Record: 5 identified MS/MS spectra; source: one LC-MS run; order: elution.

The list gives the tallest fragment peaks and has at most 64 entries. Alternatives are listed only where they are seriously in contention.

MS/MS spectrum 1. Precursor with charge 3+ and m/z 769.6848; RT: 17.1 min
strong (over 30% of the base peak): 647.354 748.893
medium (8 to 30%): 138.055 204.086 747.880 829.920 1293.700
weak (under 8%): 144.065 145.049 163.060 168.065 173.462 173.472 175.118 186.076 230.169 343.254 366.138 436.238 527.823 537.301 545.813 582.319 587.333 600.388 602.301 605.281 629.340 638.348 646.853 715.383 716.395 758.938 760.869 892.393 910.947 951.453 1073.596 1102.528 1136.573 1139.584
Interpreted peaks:
| m/z | ion |
|---|---|
| 175.118 | y1 +R |
| 343.254 | b1 +(tmt)-L |
| 600.388 | b4 +SGL |
| 138.055 | oxonium HexNAc fragment |
| 144.065 | oxonium HexNAc fragment |
| 168.065 | oxonium HexNAc-2H2O |
| 186.076 | oxonium HexNAc-H2O |
| 204.086 | oxonium HexNAc |
| 366.138 | oxonium HexHexNAc |
| 545.813 | Y0²⁺ |
| 647.354 | Y1²⁺ |
| 748.893 | Y2²⁺ |
| 829.920 | Y3²⁺ |
| 910.947 | Y4²⁺ |
| 1293.700 | Y1 |
| 230.169 | tag ion |
Peptide: (tmt)-LSGLMAN(HexNAc2Hex5)R
Assignment confidence: strong
Mass error: -3.1 ppm

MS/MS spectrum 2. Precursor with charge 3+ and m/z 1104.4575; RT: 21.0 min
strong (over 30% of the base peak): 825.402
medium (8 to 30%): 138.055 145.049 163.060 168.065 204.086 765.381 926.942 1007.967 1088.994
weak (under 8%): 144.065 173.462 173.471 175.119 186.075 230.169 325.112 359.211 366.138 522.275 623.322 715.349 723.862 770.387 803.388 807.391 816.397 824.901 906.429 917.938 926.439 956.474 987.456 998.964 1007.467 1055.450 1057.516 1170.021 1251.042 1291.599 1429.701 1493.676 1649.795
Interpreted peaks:
| m/z | ion |
|---|---|
| 175.119 | y1 +R |
| 359.211 | b1 +(tmt)-E |
| 522.275 | b2 +Y |
| 623.322 | b3 +T |
| 770.387 | b4 +F |
| 956.474 | b5 +W |
| 1057.516 | b6 +T |
| 138.055 | oxonium HexNAc fragment |
| 144.065 | oxonium HexNAc fragment |
| 168.065 | oxonium HexNAc-2H2O |
| 186.075 | oxonium HexNAc-H2O |
| 204.086 | oxonium HexNAc |
| 366.138 | oxonium HexHexNAc |
| 723.862 | Y0²⁺ |
| 825.402 | Y1²⁺ |
| 926.942 | Y2²⁺ |
| 1007.967 | Y3²⁺ |
| 1088.994 | Y4²⁺ |
| 1170.021 | Y5²⁺ |
| 1649.795 | Y1 |
| 230.169 | tag ion |
Peptide: (tmt)-EYTFWTTN(HexNAc2Hex9)R
Assignment confidence: strong
Mass error: +0.7 ppm

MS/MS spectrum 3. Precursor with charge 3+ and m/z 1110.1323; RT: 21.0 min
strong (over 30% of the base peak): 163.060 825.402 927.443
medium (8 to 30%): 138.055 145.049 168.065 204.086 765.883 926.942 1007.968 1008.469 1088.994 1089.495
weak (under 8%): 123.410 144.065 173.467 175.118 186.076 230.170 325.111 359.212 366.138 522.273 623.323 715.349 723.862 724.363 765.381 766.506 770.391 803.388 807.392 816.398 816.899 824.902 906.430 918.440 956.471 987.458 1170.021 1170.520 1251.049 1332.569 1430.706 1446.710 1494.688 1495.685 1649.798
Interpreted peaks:
| m/z | ion |
|---|---|
| 175.118 | y1 +R |
| 359.212 | b1 +(tmt)-E |
| 522.273 | b2 +Y |
| 623.323 | b3 +T |
| 770.391 | b4 +F |
| 956.471 | b5 +W |
| 138.055 | oxonium HexNAc fragment |
| 144.065 | oxonium HexNAc fragment |
| 168.065 | oxonium HexNAc-2H2O |
| 186.076 | oxonium HexNAc-H2O |
| 204.086 | oxonium HexNAc |
| 366.138 | oxonium HexHexNAc |
| 723.862 | Y0²⁺ |
| 825.402 | Y1²⁺ |
| 926.942 | Y2²⁺ |
| 1007.968 | Y3²⁺ |
| 1088.994 | Y4²⁺ |
| 1170.021 | Y5²⁺ |
| 1446.710 | Y0 |
| 1649.798 | Y1 |
| 230.170 | tag ion |
| 724.363 | Y0²⁺ iso1 |
| 927.443 | Y2²⁺ iso1 |
| 1008.469 | Y3²⁺ iso1 |
| 1089.495 | Y4²⁺ iso1 |
| 1170.520 | Y5²⁺ iso1 |
Peptide: (tmt)-EYTFWTTNR plus an N-glycan near 1882 Da; its composition is open
Assignment confidence: strong

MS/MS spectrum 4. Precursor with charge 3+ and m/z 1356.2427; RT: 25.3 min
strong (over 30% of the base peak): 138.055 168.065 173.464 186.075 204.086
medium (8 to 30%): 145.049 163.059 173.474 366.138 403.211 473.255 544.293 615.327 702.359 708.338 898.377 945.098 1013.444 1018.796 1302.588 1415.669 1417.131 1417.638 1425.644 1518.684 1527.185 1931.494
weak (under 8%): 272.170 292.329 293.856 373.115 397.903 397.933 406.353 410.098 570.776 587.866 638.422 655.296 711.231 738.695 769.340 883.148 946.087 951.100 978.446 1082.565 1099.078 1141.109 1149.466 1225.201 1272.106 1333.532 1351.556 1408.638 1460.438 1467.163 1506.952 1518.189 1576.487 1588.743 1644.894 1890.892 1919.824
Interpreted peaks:
| m/z | ion |
|---|---|
| 272.170 | y2 +PR |
| 403.211 | y3 +M |
| 655.296 | y5 +HD |
| 769.340 | y6 +N |
| 898.377 | y7 +E |
| 1302.588 | y11 |
| 1415.669 | y12 +L |
| 708.338 | y12²⁺ |
| 473.255 | b2 +(tmt)-NE |
| 544.293 | b3 +A |
| 615.327 | b4 +A |
| 702.359 | b5 +S |
| 138.055 | oxonium HexNAc fragment |
| 168.065 | oxonium HexNAc-2H2O |
| 186.075 | oxonium HexNAc-H2O |
| 204.086 | oxonium HexNAc |
| 366.138 | oxonium HexHexNAc |
| 1425.644 | Y0²⁺ |
| 1527.185 | Y1²⁺ |
Peptide: (tmt)-NEAASGC(cam)N(HexNAc2Hex5)DTSVLGSFIENHDMPR
Assignment confidence: strong
Mass error: -1.9 ppm

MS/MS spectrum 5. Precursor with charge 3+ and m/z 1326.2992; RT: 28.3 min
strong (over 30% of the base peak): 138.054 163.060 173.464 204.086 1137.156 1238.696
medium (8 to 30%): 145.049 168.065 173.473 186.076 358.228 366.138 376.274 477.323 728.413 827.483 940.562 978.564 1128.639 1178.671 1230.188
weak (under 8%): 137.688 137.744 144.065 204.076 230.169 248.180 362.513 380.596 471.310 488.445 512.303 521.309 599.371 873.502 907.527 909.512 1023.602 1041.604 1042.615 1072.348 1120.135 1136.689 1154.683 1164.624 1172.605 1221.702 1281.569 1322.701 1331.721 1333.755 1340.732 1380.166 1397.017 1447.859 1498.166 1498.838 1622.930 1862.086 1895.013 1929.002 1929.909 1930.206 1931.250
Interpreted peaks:
| m/z | ion |
|---|---|
| 376.274 | y1 +K(tmt) |
| 477.323 | y2 +T |
| 1333.755 | y11 |
| 358.228 | b1 +(tmt)-Q |
| 471.310 | b2 +I |
| 599.371 | b3 +Q |
| 728.413 | b4 +E |
| 827.483 | b5 +V |
| 940.562 | b6 +L |
| 1041.604 | b7 +T |
| 1154.683 | b8 +L |
| 1498.838 | b12 |
| 1023.602 | b7-H2O |
| 1136.689 | b8-H2O |
| 138.054 | oxonium HexNAc fragment |
| 144.065 | oxonium HexNAc fragment |
| 168.065 | oxonium HexNAc-2H2O |
| 186.076 | oxonium HexNAc-H2O |
| 204.086 | oxonium HexNAc |
| 366.138 | oxonium HexHexNAc |
| 1137.156 | Y0²⁺ |
| 1238.696 | Y1²⁺ |
| 230.169 | tag ion |
| 1042.615 | b7 iso1 |
Peptide: (tmt)-QIQEVLTLSAADAN(HexNAc2Hex8)LTK(tmt) with an M+1 precursor
Assignment confidence: strong

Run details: The analysed material came from Thermochaetoides thermophila. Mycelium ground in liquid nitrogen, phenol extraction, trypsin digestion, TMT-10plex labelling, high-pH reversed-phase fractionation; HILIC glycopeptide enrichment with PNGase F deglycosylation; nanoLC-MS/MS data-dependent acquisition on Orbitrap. The sample: strain: CGMCC 3.17990; material: mycelium; medium: CCM medium; time: 3 days growth; temperature: 30, 50 and 55 °C mixed in one TMT set; fraction: 7. Protein digestion was performed with trypsin. Acquisition details: instrument Q Exactive Plus, fragmentation HCD.